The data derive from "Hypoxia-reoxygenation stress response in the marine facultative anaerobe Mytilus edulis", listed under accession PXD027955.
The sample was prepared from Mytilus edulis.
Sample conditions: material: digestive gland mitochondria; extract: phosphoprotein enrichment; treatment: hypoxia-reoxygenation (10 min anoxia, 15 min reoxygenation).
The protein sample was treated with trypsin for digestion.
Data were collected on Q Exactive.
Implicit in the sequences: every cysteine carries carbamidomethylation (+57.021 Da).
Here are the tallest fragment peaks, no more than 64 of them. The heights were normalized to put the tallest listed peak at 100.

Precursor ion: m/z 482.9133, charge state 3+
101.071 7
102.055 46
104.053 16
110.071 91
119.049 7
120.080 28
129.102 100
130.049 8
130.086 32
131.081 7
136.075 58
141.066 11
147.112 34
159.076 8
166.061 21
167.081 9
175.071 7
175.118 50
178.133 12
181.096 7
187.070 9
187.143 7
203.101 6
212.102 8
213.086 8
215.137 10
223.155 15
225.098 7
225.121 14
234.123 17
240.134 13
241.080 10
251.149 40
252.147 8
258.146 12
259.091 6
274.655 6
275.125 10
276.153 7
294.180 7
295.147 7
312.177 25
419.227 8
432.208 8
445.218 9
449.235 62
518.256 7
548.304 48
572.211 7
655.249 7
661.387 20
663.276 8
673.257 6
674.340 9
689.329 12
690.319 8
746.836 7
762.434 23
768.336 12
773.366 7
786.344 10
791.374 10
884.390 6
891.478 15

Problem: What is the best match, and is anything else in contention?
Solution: LHSSMETLVHHR [almost certain, 99%]

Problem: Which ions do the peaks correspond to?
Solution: 102.055 (immonium E); 104.053 (immonium M); 110.071 (immonium H); 175.071 (internal SS); 175.118 (y1); 187.143 (internal TL-28); 215.137 (internal TL); 223.155 (a2); 225.098 (internal HS); 225.121 (y3^2); 251.149 (b2); 274.655 (y4^2); 275.125 (internal HH); 295.147 (y2-17); 312.177 (y2); 432.208 (y3-17); 445.218 (y11^3); 449.235 (y3); 548.304 (y4); 661.387 (y5); 762.434 (y6); 768.336 (b7-18); 786.344 (b7); 891.478 (y7)